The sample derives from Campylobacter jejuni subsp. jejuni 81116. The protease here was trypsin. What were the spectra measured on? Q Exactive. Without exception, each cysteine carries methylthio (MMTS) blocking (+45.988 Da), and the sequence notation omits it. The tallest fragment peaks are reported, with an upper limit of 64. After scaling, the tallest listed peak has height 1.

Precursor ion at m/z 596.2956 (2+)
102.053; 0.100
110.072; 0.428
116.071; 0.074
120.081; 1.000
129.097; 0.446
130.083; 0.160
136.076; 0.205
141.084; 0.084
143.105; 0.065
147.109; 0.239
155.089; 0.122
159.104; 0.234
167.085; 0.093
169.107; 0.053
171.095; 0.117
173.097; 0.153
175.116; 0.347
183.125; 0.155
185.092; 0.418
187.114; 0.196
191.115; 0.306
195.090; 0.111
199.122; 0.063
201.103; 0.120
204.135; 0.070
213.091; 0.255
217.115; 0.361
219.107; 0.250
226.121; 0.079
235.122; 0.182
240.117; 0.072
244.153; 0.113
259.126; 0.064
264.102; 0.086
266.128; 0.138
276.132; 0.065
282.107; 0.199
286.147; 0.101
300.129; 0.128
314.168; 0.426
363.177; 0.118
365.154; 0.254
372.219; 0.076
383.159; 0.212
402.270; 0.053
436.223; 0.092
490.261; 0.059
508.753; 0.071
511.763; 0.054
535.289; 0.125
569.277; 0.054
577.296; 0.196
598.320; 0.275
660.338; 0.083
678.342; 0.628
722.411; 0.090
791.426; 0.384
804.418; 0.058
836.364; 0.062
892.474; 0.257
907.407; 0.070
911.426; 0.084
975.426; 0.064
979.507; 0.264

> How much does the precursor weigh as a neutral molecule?
That works out to 1190.577 Da: (m/z − 1.00728) × 2.

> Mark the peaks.
- 185.09: a2
- 213.09: b2
- 282.11: b3-H2O
- 383.16: b4-H2O
- 490.26: y4
- 577.30: y5
- 660.34: y6-H2O
- 678.34: y6
- 791.43: y7
- 892.47: y8
- 979.51: y9

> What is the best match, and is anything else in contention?
DPSTITSTVDR
Confidence in the match: 99%

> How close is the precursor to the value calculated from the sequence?
Theory gives m/z 596.2962; the error is then -1.0 ppm.

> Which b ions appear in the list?
b2.

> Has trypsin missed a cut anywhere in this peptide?
No missed cleavages.

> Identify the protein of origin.
Cytolethal distending toxin subunit B (A0A224AJA9), residues 167 to 177 (other genes whose proteins hold it: 1).